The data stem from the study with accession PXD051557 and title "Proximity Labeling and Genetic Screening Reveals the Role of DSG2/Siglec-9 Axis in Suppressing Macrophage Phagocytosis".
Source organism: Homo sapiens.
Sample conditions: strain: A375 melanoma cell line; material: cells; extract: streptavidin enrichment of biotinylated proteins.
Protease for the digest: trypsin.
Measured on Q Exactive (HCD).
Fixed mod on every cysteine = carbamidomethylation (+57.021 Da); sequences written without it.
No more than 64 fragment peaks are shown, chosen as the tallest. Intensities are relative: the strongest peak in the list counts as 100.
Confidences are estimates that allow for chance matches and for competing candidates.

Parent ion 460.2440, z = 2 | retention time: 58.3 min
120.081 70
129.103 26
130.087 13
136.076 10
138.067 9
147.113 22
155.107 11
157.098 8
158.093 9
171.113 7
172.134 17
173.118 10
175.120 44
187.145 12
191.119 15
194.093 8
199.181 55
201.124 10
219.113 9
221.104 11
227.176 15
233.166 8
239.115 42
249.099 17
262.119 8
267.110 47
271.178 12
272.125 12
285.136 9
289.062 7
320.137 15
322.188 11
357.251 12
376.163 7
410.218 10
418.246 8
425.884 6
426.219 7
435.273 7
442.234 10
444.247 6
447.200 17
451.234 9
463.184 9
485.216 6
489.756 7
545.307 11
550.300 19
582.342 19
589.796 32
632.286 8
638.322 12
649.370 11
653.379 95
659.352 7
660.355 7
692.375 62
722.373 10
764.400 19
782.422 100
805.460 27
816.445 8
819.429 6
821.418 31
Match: HEAFFIR
Confidence in the match: very strong
Precursor error: +2.5 ppm; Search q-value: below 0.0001; Protein match: PCI domain-containing protein 2 (PCID2, Q5JVF3); Protein positions: 301-307; Taxon: Homo sapiens
Matched peaks: 782.422 (y6), 653.379 (y5), 120.081 (immonium F), 267.110 (b2), 175.120 (y1), 239.115 (a2), 582.342 (y4), 249.099 (b2-H2O), 320.137 (b3-H2O), 191.119 (AF-CO internal), 271.178 (y2-NH3), 219.113 (AF internal), 158.093 (y1-NH3), 418.246 (y3-NH3), 632.286 (b5), 435.273 (y3), 485.216 (b4)